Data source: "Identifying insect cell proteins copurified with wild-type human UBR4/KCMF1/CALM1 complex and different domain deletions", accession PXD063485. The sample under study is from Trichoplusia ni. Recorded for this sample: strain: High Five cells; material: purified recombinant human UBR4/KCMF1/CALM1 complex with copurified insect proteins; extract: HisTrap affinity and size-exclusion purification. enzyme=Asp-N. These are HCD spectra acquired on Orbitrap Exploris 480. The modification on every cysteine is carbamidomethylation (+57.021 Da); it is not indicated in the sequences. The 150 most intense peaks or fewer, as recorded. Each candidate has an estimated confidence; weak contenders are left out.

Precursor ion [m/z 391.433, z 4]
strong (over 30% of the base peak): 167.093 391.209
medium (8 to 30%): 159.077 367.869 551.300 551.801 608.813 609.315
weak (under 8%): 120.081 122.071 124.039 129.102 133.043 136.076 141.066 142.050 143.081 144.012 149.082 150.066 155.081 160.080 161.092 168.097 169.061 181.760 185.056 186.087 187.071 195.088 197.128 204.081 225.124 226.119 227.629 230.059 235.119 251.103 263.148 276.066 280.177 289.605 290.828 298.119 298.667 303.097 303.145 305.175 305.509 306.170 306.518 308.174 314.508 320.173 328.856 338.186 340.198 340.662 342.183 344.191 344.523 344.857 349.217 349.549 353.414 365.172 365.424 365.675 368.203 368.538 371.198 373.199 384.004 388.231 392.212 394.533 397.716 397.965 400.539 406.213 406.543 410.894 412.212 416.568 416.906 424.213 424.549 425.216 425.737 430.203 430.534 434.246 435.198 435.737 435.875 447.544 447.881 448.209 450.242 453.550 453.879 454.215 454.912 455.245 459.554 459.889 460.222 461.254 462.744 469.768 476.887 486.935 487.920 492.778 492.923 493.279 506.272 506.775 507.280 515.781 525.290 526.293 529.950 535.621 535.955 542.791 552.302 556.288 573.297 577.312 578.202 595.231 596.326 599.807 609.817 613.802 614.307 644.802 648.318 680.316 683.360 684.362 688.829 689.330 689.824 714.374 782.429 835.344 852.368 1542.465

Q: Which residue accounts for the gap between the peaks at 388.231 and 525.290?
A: Difference 137.059, in line with histidine (H) (residue mass 137.059).

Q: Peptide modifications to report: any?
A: No, none to report.

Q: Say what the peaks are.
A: y2 +AA (161.092), y4 +RA (388.231), y5 +H (525.290), y5²⁺ (263.148), y6 +A (596.326), y6²⁺ (298.667), y7 +S (683.360), y7²⁺ (342.183), y8 +V (782.429), y9²⁺ +R (469.768), y10²⁺ +Y (551.300), y10³⁺ (367.869), y11²⁺ +D (608.813), y11³⁺ (406.213), y12²⁺ +C (688.829), y12³⁺ (459.554), b2 +DA (187.071), y2-H2O (143.081), y9-NH3²⁺ (461.254), y10-NH3²⁺ (542.791), y11-H2O²⁺ (599.807), y12-NH3²⁺ (680.316), b2-H2O (169.061), a2 (159.077), int DYR (435.198), int YRVS (506.272), int CDYR (595.231), imm(C(cam)) (133.043), imm(Y) (136.076), a2 isotope (160.080), y10³⁺ isotope (368.203), y10³⁺ 2nd isotope (368.538), y11³⁺ isotope (406.543), y12³⁺ isotope (459.889), y12³⁺ 2nd isotope (460.222), y5 isotope (526.293), y10²⁺ isotope (551.801), y10²⁺ 2nd isotope (552.302), y11²⁺ isotope (609.315), y11²⁺ 2nd isotope (609.817), y7 isotope (684.362), y12²⁺ isotope (689.330)

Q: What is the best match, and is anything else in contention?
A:
* DACDYRVSAHRAAA (very strong)